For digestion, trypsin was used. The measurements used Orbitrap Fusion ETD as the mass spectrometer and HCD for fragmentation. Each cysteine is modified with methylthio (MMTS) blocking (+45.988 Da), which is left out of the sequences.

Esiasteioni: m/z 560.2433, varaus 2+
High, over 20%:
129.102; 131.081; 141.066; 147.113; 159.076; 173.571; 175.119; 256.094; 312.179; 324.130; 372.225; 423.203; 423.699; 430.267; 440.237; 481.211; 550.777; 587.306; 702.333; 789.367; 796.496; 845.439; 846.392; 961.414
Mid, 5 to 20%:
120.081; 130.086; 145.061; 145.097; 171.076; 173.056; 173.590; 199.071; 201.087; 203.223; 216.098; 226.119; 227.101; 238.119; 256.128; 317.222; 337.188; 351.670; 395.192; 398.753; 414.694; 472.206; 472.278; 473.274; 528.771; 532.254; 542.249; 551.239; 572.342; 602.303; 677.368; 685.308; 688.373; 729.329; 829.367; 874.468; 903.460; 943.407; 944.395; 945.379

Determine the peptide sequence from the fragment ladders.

Neutral precursor mass: 1118.472 Da, from m/z 560.2433 at charge 2+.

From a start of water plus a proton (19.018), the y ions read from the C-terminal end:
y1 175.119: +156.101 = R
y2 312.179: +137.060 = H
y3 440.237: +128.058 = Q
y4 587.306: +147.069 = F
y5 702.333: +115.027 = D
y6 789.367: +87.034 = S
y7 846.392: +57.025 = G
y8 961.414: +115.022 = D
Last y ion to whole peptide (MH+): 158.07 = possibly A + S, or G + T

b ladder, starting at 1.007 for a proton, read from the N-terminus:
b2 159.076: +158.069 = possibly A + S, or G + T
b ion 945.379: +786.303 = a stretch that the mass alone does not identify
Final b -> MH+ less water: 156.09 = R

Sequence with mass gaps: <158.069>DGSDFQHR.

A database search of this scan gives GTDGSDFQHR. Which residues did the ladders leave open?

158.069: GT, 158.069 by calculation
Total: 1118.474 Da calculated, 1118.472 Da from the precursor.

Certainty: confident
Peak identities: 120.081 imm F; 131.081 a2; 141.066 b2-H2O; 145.061 int GS; 159.076 b2; 173.056 int DG; 175.119 y1; 256.094 b3-H2O; 312.179 y2; 351.670 y5²⁺; 414.694 y7-H2O²⁺; 423.699 y7²⁺; 440.237 y3; 472.206 y8-H2O²⁺; 481.211 y8²⁺; 551.239 precursor-H2O²⁺; 587.306 y4; 685.308 y5-NH3; 702.333 y5; 789.367 y6; 829.367 y7-NH3; 846.392 y7; 943.407 y8-H2O; 944.395 y8-NH3; 945.379 b9; 961.414 y8